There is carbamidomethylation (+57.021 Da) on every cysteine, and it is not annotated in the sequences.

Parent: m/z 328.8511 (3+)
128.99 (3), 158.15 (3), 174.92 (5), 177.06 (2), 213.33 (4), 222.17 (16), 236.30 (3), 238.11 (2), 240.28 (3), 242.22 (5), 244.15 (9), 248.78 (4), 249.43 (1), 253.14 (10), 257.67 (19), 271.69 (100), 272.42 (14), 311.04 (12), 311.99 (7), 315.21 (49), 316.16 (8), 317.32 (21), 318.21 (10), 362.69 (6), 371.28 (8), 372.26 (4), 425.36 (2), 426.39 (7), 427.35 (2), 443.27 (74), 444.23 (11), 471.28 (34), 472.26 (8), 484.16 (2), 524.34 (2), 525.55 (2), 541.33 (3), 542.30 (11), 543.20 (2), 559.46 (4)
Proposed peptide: SNLKVHMR - weak, 55%; alternatively KLNDAQAPK - very weak, 25%; alternatively none of these - very weak, 20%
Peaks accounted for, taking the likeliest candidate: b3+ at 315.21, b4++ or y3++ at 222.17, y4++ or b5++ at 271.69, y3+ or b4+ at 443.27, y4+ or b5+ at 542.30

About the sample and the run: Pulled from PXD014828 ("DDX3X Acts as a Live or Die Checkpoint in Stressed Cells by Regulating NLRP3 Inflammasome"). The sample derives from Mus musculus. Recorded for this sample: material: bone marrow-derived macrophages; extract: antibody immunoprecipitate, in-gel trypsin/LysC digest. The proteins had been digested by trypsin. Spectra from Q Exactive. Expect fragment mass errors of up to 0.5 m/z.